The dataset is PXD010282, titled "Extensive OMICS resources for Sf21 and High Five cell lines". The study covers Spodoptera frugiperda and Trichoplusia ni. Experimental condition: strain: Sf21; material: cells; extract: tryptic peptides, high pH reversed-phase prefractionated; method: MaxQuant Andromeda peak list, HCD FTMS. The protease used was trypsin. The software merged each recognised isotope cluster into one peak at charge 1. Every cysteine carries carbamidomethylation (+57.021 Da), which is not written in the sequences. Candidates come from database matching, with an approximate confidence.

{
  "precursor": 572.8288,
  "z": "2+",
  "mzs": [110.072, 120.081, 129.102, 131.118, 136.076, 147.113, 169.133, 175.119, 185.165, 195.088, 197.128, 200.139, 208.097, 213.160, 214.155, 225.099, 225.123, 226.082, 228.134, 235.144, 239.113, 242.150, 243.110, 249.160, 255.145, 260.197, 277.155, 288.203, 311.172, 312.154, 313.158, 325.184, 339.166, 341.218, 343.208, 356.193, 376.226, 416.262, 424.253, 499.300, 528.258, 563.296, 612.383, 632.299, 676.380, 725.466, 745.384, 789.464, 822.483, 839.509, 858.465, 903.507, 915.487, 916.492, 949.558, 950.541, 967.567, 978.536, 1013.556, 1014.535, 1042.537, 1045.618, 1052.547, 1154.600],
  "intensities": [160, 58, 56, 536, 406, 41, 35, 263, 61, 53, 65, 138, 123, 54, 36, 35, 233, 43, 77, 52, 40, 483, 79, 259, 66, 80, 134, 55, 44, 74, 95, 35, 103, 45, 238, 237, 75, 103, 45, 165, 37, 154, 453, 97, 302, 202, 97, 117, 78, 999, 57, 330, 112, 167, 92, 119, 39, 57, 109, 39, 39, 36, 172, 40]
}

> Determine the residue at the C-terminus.
Arginine, written R.

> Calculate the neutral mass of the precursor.
Using (m/z − 1.00728) × 2, the mass is 1143.643 Da.

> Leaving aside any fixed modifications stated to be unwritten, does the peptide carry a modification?
Yes, the peptide carries oxidation on M6.

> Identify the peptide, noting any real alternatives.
{"LQNILM(+15.99)QLR": "high"}

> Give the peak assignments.
839.509 y7-CH4SO, 242.150 b2, 612.383 y5-CH4SO, 903.507 y7, 676.380 y5, 175.119 y1, 356.193 b3, 225.123 b2-NH3, 725.466 y6-CH4SO, 499.300 y4-CH4SO, 563.296 y4, 789.464 y6, 416.262 y3, 339.166 b3-NH3, 288.203 y2, 341.218 internal-NIL, 1014.535 y8-NH3, 967.567 y8-CH4SO, 214.155 a2

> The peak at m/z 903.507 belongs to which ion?
For m/z 903.507, the assignment is y7: the last 7 residues (NILMQLR), charge 1+.

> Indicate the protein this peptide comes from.
Chromatin-remodeling complex ATPase chain Iswi isoform X1 (LOC118263544, A0A9R0E964, Spodoptera frugiperda), residues 397 to 405; it is shared, with other genes numbering 2.

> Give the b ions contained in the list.
b2 and b3.

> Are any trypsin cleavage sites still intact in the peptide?
Count: 0.